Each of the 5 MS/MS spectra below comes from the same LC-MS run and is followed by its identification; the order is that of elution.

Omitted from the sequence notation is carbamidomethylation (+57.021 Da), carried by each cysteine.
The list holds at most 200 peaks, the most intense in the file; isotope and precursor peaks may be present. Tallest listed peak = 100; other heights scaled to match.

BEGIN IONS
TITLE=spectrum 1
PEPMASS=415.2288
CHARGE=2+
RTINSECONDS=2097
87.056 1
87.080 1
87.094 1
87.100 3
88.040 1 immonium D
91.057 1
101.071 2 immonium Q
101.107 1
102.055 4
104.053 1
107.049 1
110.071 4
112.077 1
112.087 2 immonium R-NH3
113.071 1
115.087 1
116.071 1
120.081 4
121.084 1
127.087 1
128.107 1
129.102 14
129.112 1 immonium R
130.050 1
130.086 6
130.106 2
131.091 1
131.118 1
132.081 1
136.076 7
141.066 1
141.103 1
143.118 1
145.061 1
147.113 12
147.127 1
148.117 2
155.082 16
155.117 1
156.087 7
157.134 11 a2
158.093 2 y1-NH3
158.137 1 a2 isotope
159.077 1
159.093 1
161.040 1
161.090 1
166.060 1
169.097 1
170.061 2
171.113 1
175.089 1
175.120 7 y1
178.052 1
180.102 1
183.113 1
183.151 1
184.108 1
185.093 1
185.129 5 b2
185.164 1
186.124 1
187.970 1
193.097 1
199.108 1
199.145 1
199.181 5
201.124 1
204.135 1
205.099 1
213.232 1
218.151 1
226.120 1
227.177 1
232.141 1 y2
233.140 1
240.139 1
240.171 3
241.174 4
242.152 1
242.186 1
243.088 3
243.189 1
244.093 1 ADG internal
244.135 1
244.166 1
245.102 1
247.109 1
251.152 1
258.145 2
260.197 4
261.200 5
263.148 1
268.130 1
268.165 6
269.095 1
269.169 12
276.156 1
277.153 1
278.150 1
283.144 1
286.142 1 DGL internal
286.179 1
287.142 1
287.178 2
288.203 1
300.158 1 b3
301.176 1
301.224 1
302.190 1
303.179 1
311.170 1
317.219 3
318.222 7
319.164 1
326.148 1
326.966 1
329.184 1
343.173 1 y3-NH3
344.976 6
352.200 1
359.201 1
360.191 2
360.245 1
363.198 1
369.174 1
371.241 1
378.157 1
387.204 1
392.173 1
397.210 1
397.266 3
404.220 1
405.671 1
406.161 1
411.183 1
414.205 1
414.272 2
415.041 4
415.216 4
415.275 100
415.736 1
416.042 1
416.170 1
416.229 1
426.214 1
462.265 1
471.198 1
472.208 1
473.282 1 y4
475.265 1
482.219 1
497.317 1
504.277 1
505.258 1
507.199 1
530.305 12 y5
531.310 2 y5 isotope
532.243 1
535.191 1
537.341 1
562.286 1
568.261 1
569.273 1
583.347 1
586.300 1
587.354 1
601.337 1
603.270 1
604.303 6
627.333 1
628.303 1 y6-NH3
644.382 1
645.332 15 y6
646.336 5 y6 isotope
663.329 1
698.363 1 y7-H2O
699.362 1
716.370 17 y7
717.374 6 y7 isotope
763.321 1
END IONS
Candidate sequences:
  IADGLQGR (0.99)
Chemical formula: C34H60N12O12
Precursor mass error: -2.8 ppm
Intensity explained: 21%
Protein: Vinculin (A0A8R2M8N6)

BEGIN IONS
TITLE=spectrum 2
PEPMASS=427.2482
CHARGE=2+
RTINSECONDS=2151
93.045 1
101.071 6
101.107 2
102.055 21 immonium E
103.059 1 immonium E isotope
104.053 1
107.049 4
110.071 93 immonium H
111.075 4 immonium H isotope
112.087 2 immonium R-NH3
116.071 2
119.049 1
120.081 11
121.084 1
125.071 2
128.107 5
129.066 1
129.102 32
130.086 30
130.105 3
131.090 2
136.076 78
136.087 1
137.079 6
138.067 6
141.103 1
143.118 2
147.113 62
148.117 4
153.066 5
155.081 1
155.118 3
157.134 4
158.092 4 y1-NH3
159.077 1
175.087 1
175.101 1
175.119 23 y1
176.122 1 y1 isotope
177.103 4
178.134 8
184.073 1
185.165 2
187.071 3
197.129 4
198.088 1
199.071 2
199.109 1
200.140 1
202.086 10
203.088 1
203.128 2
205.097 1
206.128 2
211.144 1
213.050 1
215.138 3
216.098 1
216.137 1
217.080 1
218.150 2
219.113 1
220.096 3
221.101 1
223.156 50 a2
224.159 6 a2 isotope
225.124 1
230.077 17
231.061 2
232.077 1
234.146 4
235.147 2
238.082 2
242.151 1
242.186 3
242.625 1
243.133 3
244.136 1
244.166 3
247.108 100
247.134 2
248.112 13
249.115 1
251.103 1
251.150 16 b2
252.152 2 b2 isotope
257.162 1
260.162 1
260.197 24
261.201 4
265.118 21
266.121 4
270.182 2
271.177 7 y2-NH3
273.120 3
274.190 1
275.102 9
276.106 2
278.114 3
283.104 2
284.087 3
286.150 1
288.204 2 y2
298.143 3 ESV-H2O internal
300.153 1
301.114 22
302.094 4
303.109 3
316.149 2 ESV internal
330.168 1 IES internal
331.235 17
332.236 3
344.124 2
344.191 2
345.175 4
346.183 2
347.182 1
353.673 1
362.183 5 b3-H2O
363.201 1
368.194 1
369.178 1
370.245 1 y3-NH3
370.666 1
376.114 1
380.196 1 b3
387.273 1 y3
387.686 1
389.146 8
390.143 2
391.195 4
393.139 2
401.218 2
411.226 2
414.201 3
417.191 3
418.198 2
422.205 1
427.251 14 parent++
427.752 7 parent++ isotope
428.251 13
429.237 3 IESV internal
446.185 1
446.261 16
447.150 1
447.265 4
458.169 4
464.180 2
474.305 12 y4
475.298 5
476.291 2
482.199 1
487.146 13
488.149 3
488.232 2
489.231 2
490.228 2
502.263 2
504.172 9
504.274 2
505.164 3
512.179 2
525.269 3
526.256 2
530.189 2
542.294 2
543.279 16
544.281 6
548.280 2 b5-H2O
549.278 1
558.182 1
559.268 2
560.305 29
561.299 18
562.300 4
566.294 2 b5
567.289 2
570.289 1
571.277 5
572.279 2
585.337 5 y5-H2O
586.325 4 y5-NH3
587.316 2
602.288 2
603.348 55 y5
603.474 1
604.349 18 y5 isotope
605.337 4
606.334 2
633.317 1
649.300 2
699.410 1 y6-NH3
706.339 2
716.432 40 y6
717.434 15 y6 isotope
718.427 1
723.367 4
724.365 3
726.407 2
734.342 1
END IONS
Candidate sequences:
  HIESVIR (0.98)
Chemical formula: C37H64N12O11
Precursor mass error: +0.1 ppm
Intensity explained: 32%

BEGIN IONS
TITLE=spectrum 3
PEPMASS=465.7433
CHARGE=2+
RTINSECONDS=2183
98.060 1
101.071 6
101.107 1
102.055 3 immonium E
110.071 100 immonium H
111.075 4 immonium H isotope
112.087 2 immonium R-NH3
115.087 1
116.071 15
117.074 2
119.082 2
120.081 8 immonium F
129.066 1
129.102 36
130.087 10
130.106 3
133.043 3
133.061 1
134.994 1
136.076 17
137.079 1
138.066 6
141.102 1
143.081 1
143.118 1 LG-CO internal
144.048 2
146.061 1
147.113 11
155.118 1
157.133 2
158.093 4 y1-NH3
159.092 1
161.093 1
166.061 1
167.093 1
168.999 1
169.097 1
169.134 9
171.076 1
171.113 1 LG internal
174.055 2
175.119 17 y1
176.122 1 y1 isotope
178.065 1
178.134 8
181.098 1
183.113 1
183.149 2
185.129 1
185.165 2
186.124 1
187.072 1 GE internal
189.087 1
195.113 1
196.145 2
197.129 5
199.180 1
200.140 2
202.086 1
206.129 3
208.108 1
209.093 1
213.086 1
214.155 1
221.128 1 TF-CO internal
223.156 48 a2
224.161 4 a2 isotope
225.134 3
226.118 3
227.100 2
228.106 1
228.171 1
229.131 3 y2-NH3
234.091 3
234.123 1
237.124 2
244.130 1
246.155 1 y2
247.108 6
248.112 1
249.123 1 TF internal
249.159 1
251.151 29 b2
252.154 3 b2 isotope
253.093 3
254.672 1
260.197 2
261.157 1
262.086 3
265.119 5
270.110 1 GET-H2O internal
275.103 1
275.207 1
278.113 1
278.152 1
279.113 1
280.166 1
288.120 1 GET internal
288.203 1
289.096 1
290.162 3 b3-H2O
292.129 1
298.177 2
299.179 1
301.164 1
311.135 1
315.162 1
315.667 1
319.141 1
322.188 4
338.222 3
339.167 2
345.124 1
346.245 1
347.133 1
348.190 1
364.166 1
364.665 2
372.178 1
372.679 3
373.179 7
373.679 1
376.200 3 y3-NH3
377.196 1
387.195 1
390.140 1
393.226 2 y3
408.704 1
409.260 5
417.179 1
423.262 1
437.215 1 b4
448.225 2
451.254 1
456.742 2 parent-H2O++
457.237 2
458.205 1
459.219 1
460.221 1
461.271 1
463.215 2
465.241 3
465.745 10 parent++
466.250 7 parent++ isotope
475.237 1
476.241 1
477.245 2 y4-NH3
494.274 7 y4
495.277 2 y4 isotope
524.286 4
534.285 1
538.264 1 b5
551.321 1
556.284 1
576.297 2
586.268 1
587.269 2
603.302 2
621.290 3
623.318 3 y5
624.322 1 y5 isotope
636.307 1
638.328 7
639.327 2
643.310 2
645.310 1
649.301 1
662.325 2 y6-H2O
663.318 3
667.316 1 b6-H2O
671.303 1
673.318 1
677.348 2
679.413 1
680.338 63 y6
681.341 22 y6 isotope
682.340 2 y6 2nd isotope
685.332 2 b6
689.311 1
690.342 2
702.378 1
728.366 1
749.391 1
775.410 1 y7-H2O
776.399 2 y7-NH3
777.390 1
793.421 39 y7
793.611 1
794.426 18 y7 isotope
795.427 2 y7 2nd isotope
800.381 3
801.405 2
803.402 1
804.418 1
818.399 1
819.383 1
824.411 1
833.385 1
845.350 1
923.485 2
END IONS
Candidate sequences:
  HLGETFAR (0.99)
Chemical formula: C41H63N13O12
Precursor mass error: +0.1 ppm
Intensity explained: 55%
Protein: Aminotransferase class I/classII large domain-containing protein (101742893, A0A8R2ANJ4)

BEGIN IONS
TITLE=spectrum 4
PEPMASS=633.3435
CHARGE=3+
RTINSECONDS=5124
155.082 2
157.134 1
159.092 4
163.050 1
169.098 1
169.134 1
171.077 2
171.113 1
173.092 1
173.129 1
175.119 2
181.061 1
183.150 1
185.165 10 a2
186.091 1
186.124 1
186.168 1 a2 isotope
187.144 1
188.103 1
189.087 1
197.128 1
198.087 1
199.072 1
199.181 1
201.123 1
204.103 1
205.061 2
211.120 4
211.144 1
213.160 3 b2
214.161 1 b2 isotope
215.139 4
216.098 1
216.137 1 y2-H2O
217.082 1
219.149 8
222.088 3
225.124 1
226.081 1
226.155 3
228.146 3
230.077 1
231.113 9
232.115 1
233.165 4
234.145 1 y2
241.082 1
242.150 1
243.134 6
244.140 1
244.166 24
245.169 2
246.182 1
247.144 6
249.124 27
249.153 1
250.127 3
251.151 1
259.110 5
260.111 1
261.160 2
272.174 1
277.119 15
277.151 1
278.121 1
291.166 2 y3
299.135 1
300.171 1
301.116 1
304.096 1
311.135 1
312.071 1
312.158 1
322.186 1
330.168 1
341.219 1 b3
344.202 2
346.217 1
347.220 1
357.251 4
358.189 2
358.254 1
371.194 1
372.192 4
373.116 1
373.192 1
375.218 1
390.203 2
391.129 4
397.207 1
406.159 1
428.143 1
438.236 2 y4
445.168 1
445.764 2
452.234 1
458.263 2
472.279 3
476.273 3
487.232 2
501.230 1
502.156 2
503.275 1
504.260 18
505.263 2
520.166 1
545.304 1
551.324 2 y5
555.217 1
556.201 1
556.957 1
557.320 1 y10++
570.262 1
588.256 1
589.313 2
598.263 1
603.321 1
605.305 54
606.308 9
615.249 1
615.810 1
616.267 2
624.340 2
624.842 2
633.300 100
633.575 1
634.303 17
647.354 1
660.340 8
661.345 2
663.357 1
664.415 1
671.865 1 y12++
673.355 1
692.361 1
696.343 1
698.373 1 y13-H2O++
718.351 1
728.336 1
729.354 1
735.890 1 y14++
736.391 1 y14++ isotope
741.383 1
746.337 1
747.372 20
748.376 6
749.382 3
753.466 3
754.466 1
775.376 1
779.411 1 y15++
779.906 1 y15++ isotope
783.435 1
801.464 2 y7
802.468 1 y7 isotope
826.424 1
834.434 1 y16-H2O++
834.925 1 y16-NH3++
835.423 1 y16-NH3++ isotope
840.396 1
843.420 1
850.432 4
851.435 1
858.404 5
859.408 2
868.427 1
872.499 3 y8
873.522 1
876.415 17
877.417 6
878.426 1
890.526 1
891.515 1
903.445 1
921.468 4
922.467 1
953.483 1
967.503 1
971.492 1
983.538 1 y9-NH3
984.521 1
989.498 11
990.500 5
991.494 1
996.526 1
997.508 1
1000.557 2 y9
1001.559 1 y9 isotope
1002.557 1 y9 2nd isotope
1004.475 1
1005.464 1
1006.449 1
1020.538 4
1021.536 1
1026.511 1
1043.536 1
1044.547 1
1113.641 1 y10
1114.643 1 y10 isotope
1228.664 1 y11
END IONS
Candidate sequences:
  VIQSGANDIQAHLLFGSK (0.90)
Chemical formula: C84H136N24O26
Precursor mass error: +1.5 ppm
Intensity explained: 7%
Protein: Nuclear pore protein (101742073, A0A8R1WQE3)
Likely co-fragmented peptide: EFLESGMDLPK (2+, m/z 633.31): y2 244.166, b2 277.119, y3 357.251, b3 390.203, y4 472.279, y5 603.321, y6 660.340, y7 747.372, y8 876.415, y9 989.498

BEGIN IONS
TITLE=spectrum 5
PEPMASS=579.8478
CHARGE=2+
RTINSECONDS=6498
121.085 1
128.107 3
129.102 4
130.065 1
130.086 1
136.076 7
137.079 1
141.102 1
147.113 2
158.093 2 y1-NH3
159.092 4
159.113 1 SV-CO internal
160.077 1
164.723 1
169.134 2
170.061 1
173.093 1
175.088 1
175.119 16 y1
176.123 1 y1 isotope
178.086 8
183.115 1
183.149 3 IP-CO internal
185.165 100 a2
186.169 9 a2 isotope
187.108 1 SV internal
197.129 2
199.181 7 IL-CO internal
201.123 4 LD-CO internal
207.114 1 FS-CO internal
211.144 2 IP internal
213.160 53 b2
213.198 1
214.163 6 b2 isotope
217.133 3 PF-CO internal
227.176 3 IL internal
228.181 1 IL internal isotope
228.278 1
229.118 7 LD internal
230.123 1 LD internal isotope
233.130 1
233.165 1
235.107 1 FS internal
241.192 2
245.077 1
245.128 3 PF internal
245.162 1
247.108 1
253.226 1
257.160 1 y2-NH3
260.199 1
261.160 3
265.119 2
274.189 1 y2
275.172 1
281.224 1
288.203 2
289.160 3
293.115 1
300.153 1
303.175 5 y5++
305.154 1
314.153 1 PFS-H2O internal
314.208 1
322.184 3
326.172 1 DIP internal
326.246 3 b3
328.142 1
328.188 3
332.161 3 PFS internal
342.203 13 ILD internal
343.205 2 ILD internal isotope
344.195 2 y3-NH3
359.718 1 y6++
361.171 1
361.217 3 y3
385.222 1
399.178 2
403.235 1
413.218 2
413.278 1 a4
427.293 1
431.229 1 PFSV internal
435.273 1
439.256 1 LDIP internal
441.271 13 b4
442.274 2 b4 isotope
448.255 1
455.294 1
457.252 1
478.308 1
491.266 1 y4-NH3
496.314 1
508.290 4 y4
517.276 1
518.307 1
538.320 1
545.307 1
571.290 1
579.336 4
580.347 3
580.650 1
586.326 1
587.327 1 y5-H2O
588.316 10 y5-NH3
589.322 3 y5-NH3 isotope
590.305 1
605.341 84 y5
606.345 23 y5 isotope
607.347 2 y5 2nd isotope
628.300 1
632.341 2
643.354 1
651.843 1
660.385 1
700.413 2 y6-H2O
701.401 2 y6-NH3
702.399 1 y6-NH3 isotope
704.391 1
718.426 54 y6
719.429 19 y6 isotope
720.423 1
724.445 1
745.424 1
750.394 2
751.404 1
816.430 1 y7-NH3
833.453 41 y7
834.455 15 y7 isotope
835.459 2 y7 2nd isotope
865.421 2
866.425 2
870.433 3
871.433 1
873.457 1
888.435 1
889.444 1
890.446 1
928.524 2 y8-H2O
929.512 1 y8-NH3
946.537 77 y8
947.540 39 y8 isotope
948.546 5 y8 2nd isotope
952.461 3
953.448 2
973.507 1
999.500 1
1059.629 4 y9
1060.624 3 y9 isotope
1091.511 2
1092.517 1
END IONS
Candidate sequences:
  VILDIPFSVR (0.99)
Chemical formula: C55H91N13O14
Precursor mass error: +0.2 ppm
Intensity explained: 83%

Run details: Taxon: Bombyx mori. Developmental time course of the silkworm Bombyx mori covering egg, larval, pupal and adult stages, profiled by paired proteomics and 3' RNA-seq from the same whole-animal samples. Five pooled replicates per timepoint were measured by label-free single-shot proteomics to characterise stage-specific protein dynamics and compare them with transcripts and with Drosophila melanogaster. Experimental condition: material: whole animal; time: egg, freshly laid (white); stage: egg. Enzyme used for proteolysis: trypsin. The spectra come from Orbitrap Exploris 480, and fragmentation was by HCD.